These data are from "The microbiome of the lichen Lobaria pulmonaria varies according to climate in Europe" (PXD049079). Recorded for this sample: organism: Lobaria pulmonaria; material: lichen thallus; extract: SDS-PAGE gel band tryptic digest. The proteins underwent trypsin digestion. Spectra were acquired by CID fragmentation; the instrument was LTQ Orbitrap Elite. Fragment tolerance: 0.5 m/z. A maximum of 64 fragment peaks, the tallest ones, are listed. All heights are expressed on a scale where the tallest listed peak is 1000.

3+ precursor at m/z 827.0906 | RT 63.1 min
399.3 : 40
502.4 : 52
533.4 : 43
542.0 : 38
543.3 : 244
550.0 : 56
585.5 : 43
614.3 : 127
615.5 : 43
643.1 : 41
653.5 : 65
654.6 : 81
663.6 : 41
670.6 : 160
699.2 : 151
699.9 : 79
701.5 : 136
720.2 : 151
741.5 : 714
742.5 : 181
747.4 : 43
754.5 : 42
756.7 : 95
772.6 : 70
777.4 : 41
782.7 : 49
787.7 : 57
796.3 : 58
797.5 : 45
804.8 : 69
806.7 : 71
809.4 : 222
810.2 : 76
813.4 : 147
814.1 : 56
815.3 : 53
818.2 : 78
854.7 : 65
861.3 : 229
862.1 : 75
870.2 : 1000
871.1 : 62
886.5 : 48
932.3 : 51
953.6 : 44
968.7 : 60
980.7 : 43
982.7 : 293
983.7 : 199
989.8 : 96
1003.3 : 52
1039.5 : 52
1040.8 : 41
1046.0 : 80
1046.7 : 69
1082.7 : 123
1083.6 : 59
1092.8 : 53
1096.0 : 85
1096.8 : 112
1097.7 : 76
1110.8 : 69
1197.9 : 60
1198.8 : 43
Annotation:
mz,ion
813.4,y(19)(2+)
699.2,b(14)(2+)
989.8,b(22)(2+)
1082.7,b(24)(2+) +GE
Match: DRIANPDAYAAAAPAAAAPAAGGEAPK via the M+1 peak
Estimated probability: 35%
Measured neutral mass: 2478.250 Da (M+1 peak)